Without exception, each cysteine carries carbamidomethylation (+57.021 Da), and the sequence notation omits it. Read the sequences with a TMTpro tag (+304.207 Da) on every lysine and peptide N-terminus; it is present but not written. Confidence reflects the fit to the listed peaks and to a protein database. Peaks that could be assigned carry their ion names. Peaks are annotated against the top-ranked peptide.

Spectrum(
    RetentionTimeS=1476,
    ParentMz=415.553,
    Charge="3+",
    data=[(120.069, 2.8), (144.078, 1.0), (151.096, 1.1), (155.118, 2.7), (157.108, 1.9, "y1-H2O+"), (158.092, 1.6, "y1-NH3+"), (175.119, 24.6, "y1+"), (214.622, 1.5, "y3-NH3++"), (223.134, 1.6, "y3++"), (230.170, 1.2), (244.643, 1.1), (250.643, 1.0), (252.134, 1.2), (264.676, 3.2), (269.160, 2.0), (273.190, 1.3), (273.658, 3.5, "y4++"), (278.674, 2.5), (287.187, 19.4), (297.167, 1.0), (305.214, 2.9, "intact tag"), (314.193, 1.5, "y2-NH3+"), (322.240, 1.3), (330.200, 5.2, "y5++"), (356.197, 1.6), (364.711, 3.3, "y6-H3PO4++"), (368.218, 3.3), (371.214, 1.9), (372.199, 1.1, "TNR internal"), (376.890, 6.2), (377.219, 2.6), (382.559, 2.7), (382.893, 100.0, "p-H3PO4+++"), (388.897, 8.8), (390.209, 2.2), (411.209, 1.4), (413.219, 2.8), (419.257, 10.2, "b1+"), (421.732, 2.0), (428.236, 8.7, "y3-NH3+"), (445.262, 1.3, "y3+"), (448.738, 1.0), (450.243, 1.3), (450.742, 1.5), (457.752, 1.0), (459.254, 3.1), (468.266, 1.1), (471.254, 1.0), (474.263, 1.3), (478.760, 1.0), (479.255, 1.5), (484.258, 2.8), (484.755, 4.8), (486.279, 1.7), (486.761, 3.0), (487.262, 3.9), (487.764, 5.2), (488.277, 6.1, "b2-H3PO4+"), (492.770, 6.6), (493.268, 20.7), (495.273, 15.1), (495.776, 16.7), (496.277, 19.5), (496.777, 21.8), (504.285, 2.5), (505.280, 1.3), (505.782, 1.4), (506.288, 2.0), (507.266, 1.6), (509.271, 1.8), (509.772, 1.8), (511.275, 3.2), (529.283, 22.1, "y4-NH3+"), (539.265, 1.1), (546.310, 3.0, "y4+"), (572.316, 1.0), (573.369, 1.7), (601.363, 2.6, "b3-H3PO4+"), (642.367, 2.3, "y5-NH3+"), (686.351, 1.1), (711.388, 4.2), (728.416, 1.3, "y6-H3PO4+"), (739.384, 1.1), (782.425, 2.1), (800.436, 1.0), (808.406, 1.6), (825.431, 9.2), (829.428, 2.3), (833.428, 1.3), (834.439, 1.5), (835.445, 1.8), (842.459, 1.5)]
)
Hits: {"NS(ph)LTNRR": "99%"}
PTMs: phosphorylation on S2 | Theoretical neutral mass: 1243.6359 Da | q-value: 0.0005 | Order not shown by the fragments: N5-R6

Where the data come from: Sample organism: Homo sapiens. enzyme=trypsin. Instrument used: Orbitrap Ascend. Fragmentation used: HCD.